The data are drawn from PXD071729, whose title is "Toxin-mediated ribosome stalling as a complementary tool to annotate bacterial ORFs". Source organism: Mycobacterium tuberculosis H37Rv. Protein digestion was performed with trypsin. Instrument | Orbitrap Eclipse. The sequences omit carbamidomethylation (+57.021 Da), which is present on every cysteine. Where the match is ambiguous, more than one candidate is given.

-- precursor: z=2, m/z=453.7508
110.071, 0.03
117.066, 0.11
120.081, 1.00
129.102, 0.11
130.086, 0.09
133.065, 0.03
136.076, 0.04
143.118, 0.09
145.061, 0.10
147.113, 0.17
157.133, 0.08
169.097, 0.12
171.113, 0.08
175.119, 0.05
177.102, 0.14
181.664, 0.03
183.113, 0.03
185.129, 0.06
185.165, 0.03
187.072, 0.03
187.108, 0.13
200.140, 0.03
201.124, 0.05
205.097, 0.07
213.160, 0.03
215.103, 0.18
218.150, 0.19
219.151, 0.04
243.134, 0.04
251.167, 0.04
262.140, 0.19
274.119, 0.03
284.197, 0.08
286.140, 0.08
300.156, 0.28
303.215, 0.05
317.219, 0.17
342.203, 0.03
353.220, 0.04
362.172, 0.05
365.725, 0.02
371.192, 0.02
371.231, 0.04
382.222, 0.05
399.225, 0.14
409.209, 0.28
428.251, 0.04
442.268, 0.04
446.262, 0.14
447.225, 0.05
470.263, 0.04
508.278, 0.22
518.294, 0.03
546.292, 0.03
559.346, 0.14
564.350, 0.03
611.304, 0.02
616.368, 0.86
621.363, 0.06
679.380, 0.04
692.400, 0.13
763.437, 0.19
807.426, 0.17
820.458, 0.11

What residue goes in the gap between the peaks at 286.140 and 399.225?
The interval measures 113.085 and matches leucine or isoleucine (L/I), residue mass 113.084.

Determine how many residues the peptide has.
Its length is 8 residues.

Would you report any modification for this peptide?
No, none to report.

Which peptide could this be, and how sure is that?
#1 VDAIVFDK | confident

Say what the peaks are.
  120.081 Imm-F
  129.102 y1-H2O
  130.086 y1-NH3
  147.113 y1
  187.108 a2
  215.103 b2
  262.140 y2
  284.197 int AIV
  286.140 b3
  300.156 int DAI
  362.172 int VFD
  371.231 a4
  399.225 b4
  409.209 y3
  508.278 y4
  621.363 y5
  692.400 y6
  807.426 y7
Apparently also in the isolation window: SGFGLEVAK [z=2] - b2 145.061, y2 218.150, y3 317.219, y4 446.262, y5 559.346, y6 616.368, y7 763.437, y8 820.458